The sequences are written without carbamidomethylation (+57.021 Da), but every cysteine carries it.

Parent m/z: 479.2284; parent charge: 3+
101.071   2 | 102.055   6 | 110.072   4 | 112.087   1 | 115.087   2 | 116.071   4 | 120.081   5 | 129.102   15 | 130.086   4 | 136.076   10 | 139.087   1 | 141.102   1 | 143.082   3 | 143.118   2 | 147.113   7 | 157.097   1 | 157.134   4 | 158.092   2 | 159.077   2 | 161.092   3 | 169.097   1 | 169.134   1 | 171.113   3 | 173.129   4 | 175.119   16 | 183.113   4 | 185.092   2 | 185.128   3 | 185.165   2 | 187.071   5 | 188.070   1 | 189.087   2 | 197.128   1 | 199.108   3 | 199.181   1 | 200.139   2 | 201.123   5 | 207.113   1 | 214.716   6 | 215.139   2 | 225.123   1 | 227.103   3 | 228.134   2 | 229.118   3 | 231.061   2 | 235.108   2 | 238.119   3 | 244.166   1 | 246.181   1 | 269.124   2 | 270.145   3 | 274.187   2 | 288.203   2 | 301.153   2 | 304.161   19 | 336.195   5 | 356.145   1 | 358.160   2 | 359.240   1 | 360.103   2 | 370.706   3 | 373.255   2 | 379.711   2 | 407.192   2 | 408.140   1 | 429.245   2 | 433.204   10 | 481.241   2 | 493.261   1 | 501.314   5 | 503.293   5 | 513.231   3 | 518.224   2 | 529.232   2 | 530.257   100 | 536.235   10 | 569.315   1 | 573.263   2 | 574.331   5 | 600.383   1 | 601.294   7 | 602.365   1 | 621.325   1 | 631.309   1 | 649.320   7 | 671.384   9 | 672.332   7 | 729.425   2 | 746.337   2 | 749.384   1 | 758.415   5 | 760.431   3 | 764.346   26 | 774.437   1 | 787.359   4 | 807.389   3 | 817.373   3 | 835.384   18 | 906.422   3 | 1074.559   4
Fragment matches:
  175.119 y1
  304.161 y2
  433.204 y3
  530.257 y4
  601.294 y5
  301.153 y5^2
  672.332 y6
  787.359 y7
  407.192 b3
  536.235 b4
  649.320 b5
  764.346 b6
  835.384 b7
  906.422 b8
  158.092 y1-NH3
  513.231 y4-NH3
  518.224 b4-H2O
  631.309 b5-H2O
  746.337 b6-H2O
  817.373 b7-H2O
  621.325 a5
  807.389 a7
  115.087 internal AA-CO
  141.102 internal AP-CO
  143.082 internal AA
  159.077 internal DA-CO
  169.097 internal AP
  187.071 internal DA
  199.108 internal PE-CO
  201.123 internal ID-CO
  227.103 internal PE
  229.118 internal ID
  356.145 internal PEE
  358.160 internal DEI
  408.140 internal YDE
  102.055 imm(E)
  112.087 imm(R-NH3)
  136.076 imm(Y)
Interpretation: KYDEIDAAPEER (prob. 0.99)
Chemical formula: C61H94N16O24; Precursor mass error: +0.5 ppm; Matched intensity: 63%; Bond coverage: 9 of 11; Observed mass: 1434.663 Da; Residues the ladder does not order: K1-D3

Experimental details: Source organism: Nicotiana benthamiana. Enzyme: trypsin. Fragment peaks have been charge-reduced to 1+ wherever their charge could be determined.